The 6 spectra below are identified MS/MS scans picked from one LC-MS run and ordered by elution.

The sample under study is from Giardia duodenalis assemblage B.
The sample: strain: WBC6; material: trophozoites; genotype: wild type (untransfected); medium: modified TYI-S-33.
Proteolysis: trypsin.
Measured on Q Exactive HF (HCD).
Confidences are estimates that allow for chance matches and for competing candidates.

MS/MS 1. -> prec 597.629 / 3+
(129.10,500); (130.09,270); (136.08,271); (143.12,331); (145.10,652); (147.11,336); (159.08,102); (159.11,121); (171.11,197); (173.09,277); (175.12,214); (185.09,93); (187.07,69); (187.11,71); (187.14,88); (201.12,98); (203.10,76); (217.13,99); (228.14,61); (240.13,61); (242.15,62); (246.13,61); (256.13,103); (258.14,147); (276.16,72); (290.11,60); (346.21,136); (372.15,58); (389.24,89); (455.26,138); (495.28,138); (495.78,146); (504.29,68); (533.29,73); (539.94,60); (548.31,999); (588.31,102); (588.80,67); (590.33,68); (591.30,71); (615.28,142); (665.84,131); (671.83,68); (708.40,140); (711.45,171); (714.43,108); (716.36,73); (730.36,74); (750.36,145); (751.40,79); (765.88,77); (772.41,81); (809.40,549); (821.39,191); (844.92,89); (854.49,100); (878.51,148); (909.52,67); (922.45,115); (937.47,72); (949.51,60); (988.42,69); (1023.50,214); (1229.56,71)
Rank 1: TASAEHRDYELQLEK at M+1
Confidence: confident
Close rivals: none in contention
Formula: C76H120N22O28
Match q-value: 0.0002
Residues the ladder does not order: H6-Q12
Marked peaks:
(129.10,500) = y1-H2O; (130.09,270) = y1-NH3; (136.08,271) = imm(Y); (143.12,331) = ?; (145.10,652) = a2; (147.11,336) = y1; (159.08,102) = ?; (159.11,121) = ?; (171.11,197) = ?; (173.09,277) = b2; (175.12,214) = ?; (185.09,93) = ?; (187.07,69) = ?; (187.11,71) = ?; (187.14,88) = ?; (201.12,98) = ?; (203.10,76) = ?; (217.13,99) = ?; (228.14,61) = ?; (240.13,61) = ?; (242.15,62) = ?; (246.13,61) = ?; (256.13,103) = ?; (258.14,147) = y2-H2O; (276.16,72) = y2; (290.11,60) = ?; (346.21,136) = ?; (372.15,58) = ?; (389.24,89) = y3; (455.26,138) = ?; (495.28,138) = ?; (495.78,146) = ?; (504.29,68) = ?; (533.29,73) = ?; (539.94,60) = y13+++; (548.31,999) = ?; (588.31,102) = y9-H2O++; (588.80,67) = y9-NH3++; (590.33,68) = ?; (591.30,71) = p-H2O+++; (615.28,142) = ?; (665.84,131) = y10++; (671.83,68) = ?; (708.40,140) = ?; (711.45,171) = ?; (714.43,108) = ?; (716.36,73) = ?; (730.36,74) = y11++; (750.36,145) = ?; (751.40,79) = ?; (765.88,77) = y12++; (772.41,81) = ?; (809.40,549) = y13++; (821.39,191) = ?; (844.92,89) = y14++; (854.49,100) = ?; (878.51,148) = ?; (909.52,67) = ?; (922.45,115) = ?; (937.47,72) = ?; (949.51,60) = ?; (988.42,69) = ?; (1023.50,214) = ?; (1229.56,71) = ?

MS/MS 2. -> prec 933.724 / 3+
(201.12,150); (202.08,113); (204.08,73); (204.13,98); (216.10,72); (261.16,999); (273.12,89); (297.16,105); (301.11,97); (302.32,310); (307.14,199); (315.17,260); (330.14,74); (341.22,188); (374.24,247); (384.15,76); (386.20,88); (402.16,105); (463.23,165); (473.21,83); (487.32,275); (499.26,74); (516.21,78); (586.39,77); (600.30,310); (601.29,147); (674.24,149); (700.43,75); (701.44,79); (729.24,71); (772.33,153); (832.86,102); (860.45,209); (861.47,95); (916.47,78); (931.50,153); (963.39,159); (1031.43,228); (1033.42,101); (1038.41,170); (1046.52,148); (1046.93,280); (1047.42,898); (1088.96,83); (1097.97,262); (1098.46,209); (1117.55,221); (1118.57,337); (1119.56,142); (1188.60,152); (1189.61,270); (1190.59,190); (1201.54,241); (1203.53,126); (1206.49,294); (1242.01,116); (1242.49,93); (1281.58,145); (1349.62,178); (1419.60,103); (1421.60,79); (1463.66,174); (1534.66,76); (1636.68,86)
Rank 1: LSNAGC[Carbamidomethyl]TPAEC[Carbamidomethyl]TDSMGLVC[Carbamidomethyl]GDHGVC[Carbamidomethyl]K at M+3
Confidence: probable
Close rivals: none in contention
Formula: C109H178N34O42S5
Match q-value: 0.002
Residues the ladder does not order: L1-S2, G5-T7, P8-T12, S14-M15, G16-L17, V18-C19, G20-D21, G23-V24, C25-K26
Marked peaks:
(201.12,150) = b2; (202.08,113) = ?; (204.08,73) = ?; (204.13,98) = ?; (216.10,72) = ?; (261.16,999) = ?; (273.12,89) = int. SNA; (297.16,105) = b3-H2O; (301.11,97) = ?; (302.32,310) = ?; (307.14,199) = y2; (315.17,260) = b3; (330.14,74) = int. SNAG; (341.22,188) = ?; (374.24,247) = ?; (384.15,76) = ?; (386.20,88) = b4; (402.16,105) = ?; (463.23,165) = y4; (473.21,83) = ?; (487.32,275) = ?; (499.26,74) = ?; (516.21,78) = ?; (586.39,77) = ?; (600.30,310) = y5; (601.29,147) = ?; (674.24,149) = int. PAEC[Carbamidomethyl]TD; (700.43,75) = ?; (701.44,79) = ?; (729.24,71) = ?; (772.33,153) = y7; (832.86,102) = ?; (860.45,209) = ?; (861.47,95) = ?; (916.47,78) = ?; (931.50,153) = ?; (963.39,159) = ?; (1031.43,228) = y9; (1033.42,101) = ?; (1038.41,170) = y19-NH3++; (1046.52,148) = ?; (1046.93,280) = y19++; (1047.42,898) = ?; (1088.96,83) = y20-NH3++; (1097.97,262) = ?; (1098.46,209) = ?; (1117.55,221) = ?; (1118.57,337) = ?; (1119.56,142) = ?; (1188.60,152) = ?; (1189.61,270) = ?; (1190.59,190) = ?; (1201.54,241) = y11; (1203.53,126) = ?; (1206.49,294) = ?; (1242.01,116) = ?; (1242.49,93) = ?; (1281.58,145) = ?; (1349.62,178) = ?; (1419.60,103) = y13; (1421.60,79) = ?; (1463.66,174) = ?; (1534.66,76) = y14; (1636.68,86) = ?

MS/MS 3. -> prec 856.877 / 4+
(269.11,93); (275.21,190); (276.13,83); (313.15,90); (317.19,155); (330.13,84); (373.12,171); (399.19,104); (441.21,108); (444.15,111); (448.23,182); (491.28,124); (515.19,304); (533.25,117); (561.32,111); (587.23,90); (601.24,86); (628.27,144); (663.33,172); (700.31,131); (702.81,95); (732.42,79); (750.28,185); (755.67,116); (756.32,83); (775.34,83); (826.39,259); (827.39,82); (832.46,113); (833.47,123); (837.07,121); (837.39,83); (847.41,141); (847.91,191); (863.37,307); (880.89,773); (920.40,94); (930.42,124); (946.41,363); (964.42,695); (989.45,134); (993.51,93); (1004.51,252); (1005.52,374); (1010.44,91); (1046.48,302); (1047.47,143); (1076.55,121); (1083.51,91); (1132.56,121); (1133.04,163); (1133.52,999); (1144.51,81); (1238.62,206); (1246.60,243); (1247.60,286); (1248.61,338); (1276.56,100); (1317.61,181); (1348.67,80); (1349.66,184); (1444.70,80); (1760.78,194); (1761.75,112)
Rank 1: C[Carbamidomethyl]TSTHYLTPTNQC[Carbamidomethyl]VPDC[Carbamidomethyl]AAISGYYGDTDKK at M+1
Confidence: confident
Close rivals: none in contention
Formula: C144H219N39O52S3
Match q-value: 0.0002
Residues the ladder does not order: C1-H5, P9-N11, V14-P15, D16-A18, G25-D26, T27-D28
Marked peaks:
(269.11,93) = ?; (275.21,190) = y2; (276.13,83) = y7+++; (313.15,90) = int. PTN; (317.19,155) = ?; (330.13,84) = ?; (373.12,171) = int. PDC[Carbamidomethyl]; (399.19,104) = ?; (441.21,108) = int. PTNQ; (444.15,111) = int. PDC[Carbamidomethyl]A; (448.23,182) = ?; (491.28,124) = y4; (515.19,304) = int. PDC[Carbamidomethyl]AA; (533.25,117) = ?; (561.32,111) = ?; (587.23,90) = b5; (601.24,86) = int. PTNQC[Carbamidomethyl]; (628.27,144) = int. PDC[Carbamidomethyl]AAI; (663.33,172) = y6; (700.31,131) = int. PTNQC[Carbamidomethyl]V; (702.81,95) = b12++; (732.42,79) = ?; (750.28,185) = b6; (755.67,116) = ?; (756.32,83) = ?; (775.34,83) = ?; (826.39,259) = y7; (827.39,82) = ?; (832.46,113) = ?; (833.47,123) = ?; (837.07,121) = ?; (837.39,83) = ?; (847.41,141) = ?; (847.91,191) = ?; (863.37,307) = b7; (880.89,773) = b15++; (920.40,94) = ?; (930.42,124) = y17++; (946.41,363) = b8-H2O; (964.42,695) = b8; (989.45,134) = y8; (993.51,93) = ?; (1004.51,252) = ?; (1005.52,374) = ?; (1010.44,91) = y18++; (1046.48,302) = y9; (1047.47,143) = ?; (1076.55,121) = ?; (1083.51,91) = ?; (1132.56,121) = ?; (1133.04,163) = ?; (1133.52,999) = y10; (1144.51,81) = b10-H2O; (1238.62,206) = ?; (1246.60,243) = y11; (1247.60,286) = y11 M+1; (1248.61,338) = y11 M+2; (1276.56,100) = b11; (1317.61,181) = y12; (1348.67,80) = ?; (1349.66,184) = ?; (1444.70,80) = ?; (1760.78,194) = b15; (1761.75,112) = ?

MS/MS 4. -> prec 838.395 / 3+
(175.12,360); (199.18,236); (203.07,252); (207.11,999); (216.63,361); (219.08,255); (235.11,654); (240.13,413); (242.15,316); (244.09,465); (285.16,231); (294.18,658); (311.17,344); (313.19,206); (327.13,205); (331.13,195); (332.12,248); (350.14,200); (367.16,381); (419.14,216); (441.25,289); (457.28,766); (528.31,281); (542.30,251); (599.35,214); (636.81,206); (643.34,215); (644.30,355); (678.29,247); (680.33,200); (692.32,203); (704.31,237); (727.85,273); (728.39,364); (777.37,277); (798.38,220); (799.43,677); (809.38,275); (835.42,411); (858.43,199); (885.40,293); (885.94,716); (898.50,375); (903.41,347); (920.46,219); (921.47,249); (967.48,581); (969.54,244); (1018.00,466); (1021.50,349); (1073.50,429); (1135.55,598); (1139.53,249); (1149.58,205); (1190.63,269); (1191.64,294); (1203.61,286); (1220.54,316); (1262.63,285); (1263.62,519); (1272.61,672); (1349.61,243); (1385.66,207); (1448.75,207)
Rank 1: FSDQTYTGLNLHNYNTTTFFK at M+1
Confidence: probable
Close rivals: FSDQ[Deamidated]TYTGLNLHNYNTTTFFK (unlikely)
The extra dalton could be deamidation or an isotope peak.
Formula: C115H162N28O36
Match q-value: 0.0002
Residues the ladder does not order: F1-S2, G8-L11, N15-T16, F20-K21
Marked peaks, taking the likeliest candidate:
(175.12,360) = ?; (199.18,236) = ?; (203.07,252) = int. SD; (207.11,999) = a2; (216.63,361) = ?; (219.08,255) = ?; (235.11,654) = b2; (240.13,413) = ?; (242.15,316) = ?; (244.09,465) = int. DQ; (285.16,231) = int. GLN; (294.18,658) = y2; (311.17,344) = ?; (313.19,206) = ?; (327.13,205) = ?; (331.13,195) = int. SDQ; (332.12,248) = b3-H2O; (350.14,200) = b3; (367.16,381) = ?; (419.14,216) = ?; (441.25,289) = y3; (457.28,766) = ?; (528.31,281) = ?; (542.30,251) = y4; (599.35,214) = ?; (636.81,206) = y10++; (643.34,215) = y5; (644.30,355) = ?; (678.29,247) = ?; (680.33,200) = b12-H2O++; (692.32,203) = ?; (704.31,237) = ?; (727.85,273) = ?; (728.39,364) = ?; (777.37,277) = ?; (798.38,220) = ?; (799.43,677) = ?; (809.38,275) = ?; (835.42,411) = y14++; (858.43,199) = y7; (885.40,293) = ?; (885.94,716) = y15++; (898.50,375) = ?; (903.41,347) = ?; (920.46,219) = ?; (921.47,249) = ?; (967.48,581) = y16++; (969.54,244) = ?; (1018.00,466) = y17++; (1021.50,349) = y8; (1073.50,429) = ?; (1135.55,598) = y9; (1139.53,249) = y19++; (1149.58,205) = ?; (1190.63,269) = ?; (1191.64,294) = ?; (1203.61,286) = ?; (1220.54,316) = ?; (1262.63,285) = ?; (1263.62,519) = ?; (1272.61,672) = y10; (1349.61,243) = ?; (1385.66,207) = ?; (1448.75,207) = ?

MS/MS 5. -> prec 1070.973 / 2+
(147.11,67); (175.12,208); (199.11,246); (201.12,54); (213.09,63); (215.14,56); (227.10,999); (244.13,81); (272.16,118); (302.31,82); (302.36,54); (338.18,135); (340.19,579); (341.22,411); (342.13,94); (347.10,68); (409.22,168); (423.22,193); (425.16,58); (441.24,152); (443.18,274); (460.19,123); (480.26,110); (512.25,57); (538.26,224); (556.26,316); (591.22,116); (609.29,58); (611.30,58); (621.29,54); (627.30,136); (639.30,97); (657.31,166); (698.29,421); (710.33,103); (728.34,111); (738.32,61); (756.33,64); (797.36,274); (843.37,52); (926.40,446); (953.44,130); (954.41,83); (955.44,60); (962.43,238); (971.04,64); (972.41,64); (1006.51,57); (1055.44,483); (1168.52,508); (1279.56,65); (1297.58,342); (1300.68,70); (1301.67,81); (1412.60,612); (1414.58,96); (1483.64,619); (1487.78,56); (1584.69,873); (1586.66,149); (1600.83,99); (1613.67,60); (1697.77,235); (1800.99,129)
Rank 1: TDPELTADELEEVC[Carbamidomethyl]EAYR at M+1
Confidence: confident
Close rivals: none in contention
Formula: C89H138N22O37S
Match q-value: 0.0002
Residues the ladder does not order: T1-D2, P3-E4
Marked peaks:
(147.11,67) = ?; (175.12,208) = y1; (199.11,246) = int. PE-CO; (201.12,54) = ?; (213.09,63) = int. DP; (215.14,56) = int. LT; (227.10,999) = int. PE; (244.13,81) = ?; (272.16,118) = ?; (302.31,82) = ?; (302.36,54) = ?; (338.18,135) = y2; (340.19,579) = int. PEL; (341.22,411) = ?; (342.13,94) = int. DPE; (347.10,68) = ?; (409.22,168) = y3; (423.22,193) = ?; (425.16,58) = b4-H2O; (441.24,152) = ?; (443.18,274) = b4; (460.19,123) = int. VC[Carbamidomethyl]EA; (480.26,110) = ?; (512.25,57) = ?; (538.26,224) = y4; (556.26,316) = b5; (591.22,116) = ?; (609.29,58) = ?; (611.30,58) = ?; (621.29,54) = ?; (627.30,136) = int. PELTAD; (639.30,97) = b6-H2O; (657.31,166) = b6; (698.29,421) = y5; (710.33,103) = b7-H2O; (728.34,111) = b7; (738.32,61) = ?; (756.33,64) = ?; (797.36,274) = y6; (843.37,52) = b8; (926.40,446) = y7; (953.44,130) = y16-H2O++; (954.41,83) = b9-H2O; (955.44,60) = ?; (962.43,238) = y16++; (971.04,64) = ?; (972.41,64) = b9; (1006.51,57) = ?; (1055.44,483) = y8; (1168.52,508) = y9; (1279.56,65) = y10-H2O; (1297.58,342) = y10; (1300.68,70) = ?; (1301.67,81) = ?; (1412.60,612) = y11; (1414.58,96) = ?; (1483.64,619) = y12; (1487.78,56) = ?; (1584.69,873) = y13; (1586.66,149) = ?; (1600.83,99) = ?; (1613.67,60) = ?; (1697.77,235) = y14; (1800.99,129) = ?

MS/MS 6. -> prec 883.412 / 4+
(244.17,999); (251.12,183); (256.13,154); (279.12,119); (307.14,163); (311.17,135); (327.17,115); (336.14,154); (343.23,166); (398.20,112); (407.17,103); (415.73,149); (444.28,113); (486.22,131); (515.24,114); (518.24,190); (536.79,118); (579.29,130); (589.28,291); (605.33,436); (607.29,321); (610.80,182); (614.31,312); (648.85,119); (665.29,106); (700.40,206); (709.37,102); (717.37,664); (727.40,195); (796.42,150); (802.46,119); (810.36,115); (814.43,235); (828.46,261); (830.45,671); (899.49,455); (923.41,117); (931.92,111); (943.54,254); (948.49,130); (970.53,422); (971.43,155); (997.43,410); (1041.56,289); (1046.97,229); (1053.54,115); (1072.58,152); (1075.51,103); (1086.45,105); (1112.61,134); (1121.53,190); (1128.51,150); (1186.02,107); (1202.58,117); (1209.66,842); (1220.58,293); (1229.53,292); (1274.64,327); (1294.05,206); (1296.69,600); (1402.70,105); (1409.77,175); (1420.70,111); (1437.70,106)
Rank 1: RPSFTQILESDYVMQDKEYLDSYREEC[Carbamidomethyl]K at M+1
Confidence: probable
Close rivals: none in contention
Formula: C153H233N39O53S2
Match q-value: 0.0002
Source protein: non-specific serine/threonine protein kinase (QR46_3641, A0A132NQT4)
Position in protein: 276-303
Residues the ladder does not order: R1-Q6, Q15-L20, S22-E26, C27-K28
Marked peaks:
(244.17,999) = ?; (251.12,183) = ?; (256.13,154) = ?; (279.12,119) = ?; (307.14,163) = y2; (311.17,135) = ?; (327.17,115) = ?; (336.14,154) = ?; (343.23,166) = ?; (398.20,112) = ?; (407.17,103) = ?; (415.73,149) = b7++; (444.28,113) = ?; (486.22,131) = y7++; (515.24,114) = ?; (518.24,190) = ?; (536.79,118) = b9++; (579.29,130) = ?; (589.28,291) = ?; (605.33,436) = ?; (607.29,321) = ?; (610.80,182) = ?; (614.31,312) = ?; (648.85,119) = ?; (665.29,106) = y15+++; (700.40,206) = ?; (709.37,102) = ?; (717.37,664) = b6; (727.40,195) = ?; (796.42,150) = ?; (802.46,119) = a7; (810.36,115) = ?; (814.43,235) = ?; (828.46,261) = ?; (830.45,671) = b7; (899.49,455) = ?; (923.41,117) = y14-NH3++; (931.92,111) = y14++; (943.54,254) = b8; (948.49,130) = ?; (970.53,422) = ?; (971.43,155) = y7; (997.43,410) = y15++; (1041.56,289) = ?; (1046.97,229) = y16++; (1053.54,115) = ?; (1072.58,152) = b9; (1075.51,103) = b18-H2O++; (1086.45,105) = y8; (1112.61,134) = ?; (1121.53,190) = ?; (1128.51,150) = y17++; (1186.02,107) = y18++; (1202.58,117) = ?; (1209.66,842) = ?; (1220.58,293) = ?; (1229.53,292) = y19++; (1274.64,327) = b11; (1294.05,206) = y20++; (1296.69,600) = ?; (1402.70,105) = ?; (1409.77,175) = ?; (1420.70,111) = ?; (1437.70,106) = b12